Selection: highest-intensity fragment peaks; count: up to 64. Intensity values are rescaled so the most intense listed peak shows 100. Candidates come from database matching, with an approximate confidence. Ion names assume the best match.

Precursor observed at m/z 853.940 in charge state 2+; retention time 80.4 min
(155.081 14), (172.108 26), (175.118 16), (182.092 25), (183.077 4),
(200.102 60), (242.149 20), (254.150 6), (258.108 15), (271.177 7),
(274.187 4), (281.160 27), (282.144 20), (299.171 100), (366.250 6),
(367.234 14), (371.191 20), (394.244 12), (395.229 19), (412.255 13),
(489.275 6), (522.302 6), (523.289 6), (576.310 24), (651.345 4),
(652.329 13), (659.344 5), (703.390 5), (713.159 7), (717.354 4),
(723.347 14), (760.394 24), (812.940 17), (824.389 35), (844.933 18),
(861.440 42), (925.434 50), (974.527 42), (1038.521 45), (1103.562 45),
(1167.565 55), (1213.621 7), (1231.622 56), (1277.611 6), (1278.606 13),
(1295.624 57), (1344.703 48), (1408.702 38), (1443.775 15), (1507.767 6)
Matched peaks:
175.118: y1
274.187: y2
489.275: y5
576.310: y6
723.347: y7
824.389: y8
925.434: y9
1038.521: y10
1167.565: y11
1295.624: y12
1408.702: y13
1507.767: y14
200.102: b2
299.171: b3
412.255: b4
659.344: y7-CH4SO
760.394: y8-CH4SO
861.440: y9-CH4SO
974.527: y10-CH4SO
1103.562: y11-CH4SO
1231.622: y12-CH4SO
1277.611: y12-H2O
1278.606: y12-NH3
1344.703: y13-CH4SO
1443.775: y14-CH4SO
182.092: b2-H2O
183.077: b2-NH3
281.160: b3-H2O
282.144: b3-NH3
394.244: b4-H2O
395.229: b4-NH3
522.302: b5-H2O
523.289: b5-NH3
651.345: b6-H2O
652.329: b6-NH3
172.108: a2
271.177: a3
844.933: p-H2O++
242.149: internal-IQ
258.108: internal-QE
371.191: internal-IQE
Likeliest peptide: QAVIQELTTM[Oxidation]SGGTVR - 0.99
Mods: oxidation on M10
Molecular formula: C70H123N21O26S
Monoisotopic mass: 1705.8669 Da
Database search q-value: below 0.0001
Source protein: Flagellar associated protein (CHLRE_12g487700v5, A0A2K3D2B3)
Organism: Chlamydomonas reinhardtii
Measured neutral mass: 1705.865 Da
Stretches of unproven order: Q1-A2, G12-T14

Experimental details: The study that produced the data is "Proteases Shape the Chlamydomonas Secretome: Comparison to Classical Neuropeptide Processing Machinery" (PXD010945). Origin (species): Chlamydomonas reinhardtii. Sample details: material: soluble secretome of mating gametes; extract: SDS-PAGE gel slice, tryptic digest. The digest was prepared with trypsin. Measurements were performed with Orbitrap Fusion as the instrument.